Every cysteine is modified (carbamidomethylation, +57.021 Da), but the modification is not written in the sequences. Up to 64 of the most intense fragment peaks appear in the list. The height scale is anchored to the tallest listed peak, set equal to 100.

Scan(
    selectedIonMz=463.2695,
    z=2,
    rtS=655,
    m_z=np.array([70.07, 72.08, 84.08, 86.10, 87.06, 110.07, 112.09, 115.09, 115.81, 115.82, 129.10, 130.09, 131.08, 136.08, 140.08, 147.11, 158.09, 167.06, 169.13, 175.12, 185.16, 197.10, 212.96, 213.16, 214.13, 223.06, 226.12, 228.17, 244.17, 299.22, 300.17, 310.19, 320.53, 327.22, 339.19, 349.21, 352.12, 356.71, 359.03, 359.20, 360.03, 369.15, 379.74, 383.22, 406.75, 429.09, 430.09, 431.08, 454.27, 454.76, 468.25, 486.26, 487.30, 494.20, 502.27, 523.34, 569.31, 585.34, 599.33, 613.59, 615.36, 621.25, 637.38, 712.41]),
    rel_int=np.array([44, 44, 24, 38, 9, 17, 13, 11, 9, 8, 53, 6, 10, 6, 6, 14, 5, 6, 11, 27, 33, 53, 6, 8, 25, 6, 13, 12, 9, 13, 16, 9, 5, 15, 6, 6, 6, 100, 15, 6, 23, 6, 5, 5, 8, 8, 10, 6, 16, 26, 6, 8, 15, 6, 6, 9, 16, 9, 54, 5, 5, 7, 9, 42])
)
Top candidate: GRIPVNNR
ID confidence: almost certain, 99%
Modified residues: none
Formula: C38H68N16O11
Calculated monoisotopic mass: 924.5253 Da
Precursor mass error: -1.0 ppm
Bonds covered: 6 of 7
Protein: Dihydrolipoyl dehydrogenase, mitochondrial (Dld, O08749)
Protein positions: 335-342
Precursor neutral mass: 924.524 Da
Order not shown by the fragments: G1-R2
Ions assigned: 70.07 (P immonium); 72.08 (V immonium); 86.10 (L/I immonium); 87.06 (N immonium); 112.09 (R-NH3 immonium); 158.09 (y1-NH3); 175.12 (y1); 197.10 (b2-NH3); 214.13 (b2); 299.22 (a3); 300.17 (y5 2+); 310.19 (b3-NH3); 327.22 (b3); 356.71 (y6 2+); 454.27 (precursor-H2O 2+); 454.76 (precursor-NH3 2+); 502.27 (y4); 523.34 (b5); 599.33 (y5); 637.38 (b6); 712.41 (y6)

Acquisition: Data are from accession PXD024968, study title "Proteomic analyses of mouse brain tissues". Material from Mus musculus was analysed. Proteins were digested with trypsin. The measurements used Q Exactive HF as the mass spectrometer and HCD for fragmentation.